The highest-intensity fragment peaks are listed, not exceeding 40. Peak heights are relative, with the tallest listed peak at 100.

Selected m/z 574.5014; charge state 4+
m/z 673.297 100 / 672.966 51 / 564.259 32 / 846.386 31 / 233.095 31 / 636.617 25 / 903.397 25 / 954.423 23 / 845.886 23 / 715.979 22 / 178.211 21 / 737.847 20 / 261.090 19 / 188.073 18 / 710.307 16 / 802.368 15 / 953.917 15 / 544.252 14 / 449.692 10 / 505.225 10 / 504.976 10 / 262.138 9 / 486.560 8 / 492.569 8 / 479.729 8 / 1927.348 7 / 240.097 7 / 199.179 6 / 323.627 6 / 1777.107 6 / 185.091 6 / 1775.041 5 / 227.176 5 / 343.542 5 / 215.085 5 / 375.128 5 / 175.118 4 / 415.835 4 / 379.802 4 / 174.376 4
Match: MEQTDSEQMKERYEGFMR (confident, 99%)
Mods: none | Elemental formula: C94H147N27O34S3 | Monoisotopic mass: 2293.9766 Da | Precursor mass error: -0.0 ppm | Share of listed intensity explained: 38% | Cleavages seen: 8 of 17 | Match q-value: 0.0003 | Species: Mycolicibacterium smegmatis | Order not shown by the fragments: M1-E2, S6-E7, Q8-K10, R12-M17
Peaks accounted for: 175.12: y1, 233.10: a2, 261.09: b2, 479.73: y7 2+, 544.25: y8 2+, 564.26: y13 3+, 737.85: y11 2+, 845.89: y13 2+, 846.39: y13 2+ M+1, 903.40: y14 2+, 953.92: y15 2+, 954.42: y15 2+ M+1

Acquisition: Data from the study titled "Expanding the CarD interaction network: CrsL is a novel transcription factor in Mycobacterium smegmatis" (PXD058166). The sample comes from Mycolicibacterium smegmatis. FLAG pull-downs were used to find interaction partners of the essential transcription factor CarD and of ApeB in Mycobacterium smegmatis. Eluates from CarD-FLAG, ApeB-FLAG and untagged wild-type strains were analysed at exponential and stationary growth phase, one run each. Experimental condition: material: cells; genotype: ApeB-FLAG; treatment: anhydrotetracycline induction; dose: 10 ng/mL anhydrotetracycline; time: exponential phase (6 h); medium: Middlebrook 7H9 with 0.2% glycerol and 0.05% Tween 80; extract: anti-FLAG immunoprecipitation eluate. Enzyme: trypsin. Precursors were fragmented using HCD; instrument: Orbitrap Fusion Lumos.